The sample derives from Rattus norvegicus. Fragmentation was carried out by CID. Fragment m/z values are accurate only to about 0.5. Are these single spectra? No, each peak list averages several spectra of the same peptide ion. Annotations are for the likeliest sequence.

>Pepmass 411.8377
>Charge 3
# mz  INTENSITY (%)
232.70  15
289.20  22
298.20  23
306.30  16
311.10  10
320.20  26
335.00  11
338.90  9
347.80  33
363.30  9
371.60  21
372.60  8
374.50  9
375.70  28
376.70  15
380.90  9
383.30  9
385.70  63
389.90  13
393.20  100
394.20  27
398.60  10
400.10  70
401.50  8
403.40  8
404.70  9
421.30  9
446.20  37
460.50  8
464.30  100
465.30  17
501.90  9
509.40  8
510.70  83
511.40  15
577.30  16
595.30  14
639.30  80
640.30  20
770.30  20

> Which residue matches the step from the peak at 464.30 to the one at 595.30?
Between the peaks lies a gap of 131.00, matching methionine (M), for which the residue mass is 131.04.

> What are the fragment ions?
306.30 -> y2 +MR | 393.20 -> y3 +S | 464.30 -> y4 +A | 232.70 -> y4++ | 595.30 -> y5 +M | 298.20 -> y5++ | 639.30 -> b5 | 320.20 -> b5++ | 770.30 -> b6 +M | 385.70 -> b6++ | 421.30 -> b7++ +A | 577.30 -> y5-H2O | 289.20 -> y2-NH3 or y5-H2O++ | 394.20 -> y3 M+1 | 465.30 -> y4 M+1 | 640.30 -> b5 M+1

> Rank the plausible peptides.
  NHEEEMASMR (confidence 0.99)

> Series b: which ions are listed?
b5, b6 and b7.

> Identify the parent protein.
Keratin, type I cytoskeletal 14 (Krt14, Q6IFV1), residues 259 to 268.

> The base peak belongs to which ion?
The signal at m/z 393.20 corresponds to y3, namely the last 3 residues (SMR), charge 1+.

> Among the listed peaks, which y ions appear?
y2, y3, y4 and y5.